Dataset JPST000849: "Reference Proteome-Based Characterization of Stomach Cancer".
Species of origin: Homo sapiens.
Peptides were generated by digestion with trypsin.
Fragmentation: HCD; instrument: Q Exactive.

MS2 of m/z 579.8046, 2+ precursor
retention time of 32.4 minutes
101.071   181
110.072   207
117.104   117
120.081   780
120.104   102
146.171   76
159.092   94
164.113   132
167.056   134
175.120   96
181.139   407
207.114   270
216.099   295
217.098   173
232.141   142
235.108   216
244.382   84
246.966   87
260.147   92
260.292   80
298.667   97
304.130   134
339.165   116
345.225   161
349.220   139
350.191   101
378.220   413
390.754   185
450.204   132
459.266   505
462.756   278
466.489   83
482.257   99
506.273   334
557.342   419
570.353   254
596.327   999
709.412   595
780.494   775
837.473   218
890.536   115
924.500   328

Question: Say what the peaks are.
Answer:
101.071: immonium Q
110.072: immonium H
120.081: immonium F
175.120: y1
207.114: a2
216.099: SQ internal
217.098: b2-H2O
232.141: y2
235.108: b2
298.667: y5²⁺
304.130: b3-H2O
345.225: y3
450.204: b4
459.266: y4
462.756: y8²⁺
506.273: y9²⁺
596.327: y5
709.412: y6
837.473: y7
924.500: y8

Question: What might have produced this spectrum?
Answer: FSSQIHNLGR - confident

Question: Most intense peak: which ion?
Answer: The ion at m/z 596.327 is y5, corresponding to the last 5 residues (HNLGR), charge 1+.